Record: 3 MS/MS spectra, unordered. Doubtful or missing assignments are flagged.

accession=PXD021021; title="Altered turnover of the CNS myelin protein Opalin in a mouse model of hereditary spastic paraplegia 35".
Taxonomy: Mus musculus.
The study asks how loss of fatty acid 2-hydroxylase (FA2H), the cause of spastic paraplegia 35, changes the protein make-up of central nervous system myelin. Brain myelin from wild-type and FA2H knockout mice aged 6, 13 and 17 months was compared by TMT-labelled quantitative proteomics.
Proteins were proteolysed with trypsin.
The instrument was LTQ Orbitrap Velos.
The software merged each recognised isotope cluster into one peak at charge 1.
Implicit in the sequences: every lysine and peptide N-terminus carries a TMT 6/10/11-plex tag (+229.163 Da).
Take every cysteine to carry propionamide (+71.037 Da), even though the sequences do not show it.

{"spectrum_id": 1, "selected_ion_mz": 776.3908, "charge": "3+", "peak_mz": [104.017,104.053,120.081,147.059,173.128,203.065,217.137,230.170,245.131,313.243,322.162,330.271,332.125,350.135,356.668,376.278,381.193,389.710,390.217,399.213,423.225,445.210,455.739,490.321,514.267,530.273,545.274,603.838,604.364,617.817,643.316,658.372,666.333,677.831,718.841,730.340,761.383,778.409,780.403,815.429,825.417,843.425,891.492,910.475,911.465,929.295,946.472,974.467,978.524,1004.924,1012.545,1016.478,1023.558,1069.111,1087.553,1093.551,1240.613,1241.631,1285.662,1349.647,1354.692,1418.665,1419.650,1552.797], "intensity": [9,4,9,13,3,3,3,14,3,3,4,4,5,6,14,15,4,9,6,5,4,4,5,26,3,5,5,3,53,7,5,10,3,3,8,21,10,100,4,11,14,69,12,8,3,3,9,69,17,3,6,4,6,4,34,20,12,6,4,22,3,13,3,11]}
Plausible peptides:
  M[+15.9949]HESLMLFDSICNNK (99%)
Fragment ions:
y4 778.409
b5 843.425
b6 974.467
y3 604.364
b7 1087.553
y2 490.321
b9 1349.647
b4 730.340
y7 1093.551
y6 978.524
y1 376.278
b5-H2O 825.417
b4-H2O²⁺ 356.668
tag ion 230.170
b10-H2O 1418.665
y5 891.492
y8 1240.613
a5 815.429
y4-NH3 761.383
a6 946.472
imm. F 120.081
y4²⁺ 389.710
b10²⁺ 718.841
b6-CH4SO 910.475
b8²⁺ 617.817
internal FDS 350.135
b7-CH4SO 1023.558
b3 643.316
internal FDS-H2O 332.125
imm. M 104.053
y4-NH3²⁺ 381.193
b3²⁺ 322.162
internal DS 203.065
internal LM-CO 217.137
b2 514.267
internal LM 245.131

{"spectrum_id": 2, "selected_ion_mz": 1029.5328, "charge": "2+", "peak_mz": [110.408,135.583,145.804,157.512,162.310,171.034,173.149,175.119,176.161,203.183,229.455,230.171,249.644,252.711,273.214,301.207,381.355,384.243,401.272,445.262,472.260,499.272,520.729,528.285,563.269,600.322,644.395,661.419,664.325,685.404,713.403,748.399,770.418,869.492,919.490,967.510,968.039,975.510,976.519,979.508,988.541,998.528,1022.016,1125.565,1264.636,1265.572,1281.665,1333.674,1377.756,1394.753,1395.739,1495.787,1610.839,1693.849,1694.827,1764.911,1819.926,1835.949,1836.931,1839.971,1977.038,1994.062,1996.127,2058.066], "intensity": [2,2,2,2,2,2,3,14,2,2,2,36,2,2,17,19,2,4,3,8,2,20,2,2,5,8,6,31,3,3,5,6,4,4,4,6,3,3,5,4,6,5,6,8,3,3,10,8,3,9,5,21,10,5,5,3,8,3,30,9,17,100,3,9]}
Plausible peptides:
  AM[+15.9949]DTLGVEYGDKER (99%)
Fragment ions:
tag ion 230.171
y3 661.419
y11 1495.787
b3-CH4SO 499.272
b1 301.207
a1 273.214
y1 175.119
y9 1281.665
y12 1610.839
y10 1394.753
precursor 2058.066
b4-CH4SO 600.322
y7 1125.565
y11²⁺ 748.399
y3-NH3 644.395
b3 563.269
b5-CH4SO 713.403
b2-CH4SO 384.243
b7-CH4SO 869.492
y6-NH3 979.508
y9-NH3 1264.636
b4 664.325

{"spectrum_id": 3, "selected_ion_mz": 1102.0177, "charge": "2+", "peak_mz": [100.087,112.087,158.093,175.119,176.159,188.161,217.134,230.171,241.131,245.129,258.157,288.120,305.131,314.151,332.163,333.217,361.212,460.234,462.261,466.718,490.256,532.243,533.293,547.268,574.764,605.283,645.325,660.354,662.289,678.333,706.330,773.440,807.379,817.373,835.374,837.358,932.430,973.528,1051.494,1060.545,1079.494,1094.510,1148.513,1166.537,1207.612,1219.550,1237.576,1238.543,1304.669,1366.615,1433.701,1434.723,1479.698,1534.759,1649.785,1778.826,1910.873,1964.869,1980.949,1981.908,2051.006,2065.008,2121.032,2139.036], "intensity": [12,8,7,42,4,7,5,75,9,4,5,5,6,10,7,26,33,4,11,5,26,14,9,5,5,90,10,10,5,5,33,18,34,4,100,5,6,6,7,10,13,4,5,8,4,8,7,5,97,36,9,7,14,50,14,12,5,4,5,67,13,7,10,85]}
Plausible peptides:
  MEDTEPFSAELLSAMM[+15.9949]R (75%)
  MEDTEPFSAELLSAM[+15.9949]MR (20%)
Same sequence; the site is what is uncertain.
Fragment ions (first sequence):
b5 835.374
y12-CH4SO 1304.669
b3 605.283
tag ion 230.171
y14-CH4SO 1534.759
y1 175.119
b10 1366.615
a5 807.379
b1 361.212
b4 706.330
a1 333.217
b2 490.256
y7-CH4SO 773.440
b11 1479.698
internal PFSAE 532.243
y15-CH4SO 1649.785
b7 1079.494
y16-CH4SO 1778.826
a2 462.261
y10-CH4SO 1060.545
internal PFS-H2O 314.151
y6-CH4SO 660.354
internal PFSAEL 645.325
b8 1166.537
b9-H2O 1219.550
imm. R-NH3 112.087
y1-NH3 158.093
b9 1237.576
internal PFS 332.163
b6 932.430
y2-NH3 305.131
y2-CH4SO 258.157
y5-CH4SO 547.268
a4 678.333
b8-H2O 1148.513
internal SAE 288.120
internal PF-CO 217.134
b5-H2O 817.373
y4-CH4SO 460.234
y11-CH4SO 1207.612
internal PF 245.129